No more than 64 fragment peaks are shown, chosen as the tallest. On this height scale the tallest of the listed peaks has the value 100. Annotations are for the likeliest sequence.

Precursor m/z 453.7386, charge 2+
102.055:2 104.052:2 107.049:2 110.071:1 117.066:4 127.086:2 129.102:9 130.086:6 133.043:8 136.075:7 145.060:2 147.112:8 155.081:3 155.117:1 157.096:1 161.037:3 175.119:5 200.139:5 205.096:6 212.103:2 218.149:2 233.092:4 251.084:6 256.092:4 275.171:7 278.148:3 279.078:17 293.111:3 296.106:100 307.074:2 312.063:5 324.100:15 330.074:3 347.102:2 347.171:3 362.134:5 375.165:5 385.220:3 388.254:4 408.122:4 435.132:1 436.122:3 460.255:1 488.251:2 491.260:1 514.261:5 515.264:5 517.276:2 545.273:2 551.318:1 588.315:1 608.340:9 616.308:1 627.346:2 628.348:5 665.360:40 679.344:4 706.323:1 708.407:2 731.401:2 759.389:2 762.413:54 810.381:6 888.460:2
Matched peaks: 147.112 (y1), 218.149 (y2), 275.171 (y3), 388.254 (y4), 551.318 (y5), 608.340 (y6), 665.360 (y7), 762.413 (y8), 145.060 (b2), 129.102 (y1-H2O), 130.086 (y1-NH3), 200.139 (y2-H2O), 117.066 (a2), 212.103 (internal PGG), 375.165 (internal PGGY), 488.251 (internal PGGYL), 545.273 (internal PGGYLG), 136.075 (Y immonium)
Best candidate: GSPGGYLGAK (prob. 99%)
Calculated monoisotopic mass: 905.4607 Da | Explained intensity: 39% | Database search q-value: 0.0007 | Residues whose order the peaks leave open: G1-S2

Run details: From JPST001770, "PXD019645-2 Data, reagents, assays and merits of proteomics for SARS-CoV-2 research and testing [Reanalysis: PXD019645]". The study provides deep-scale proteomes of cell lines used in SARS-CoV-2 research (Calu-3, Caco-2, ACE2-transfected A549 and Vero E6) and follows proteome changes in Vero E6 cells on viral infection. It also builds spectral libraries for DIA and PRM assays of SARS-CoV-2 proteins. Cleaved with trypsin. Measured on Orbitrap Fusion Lumos.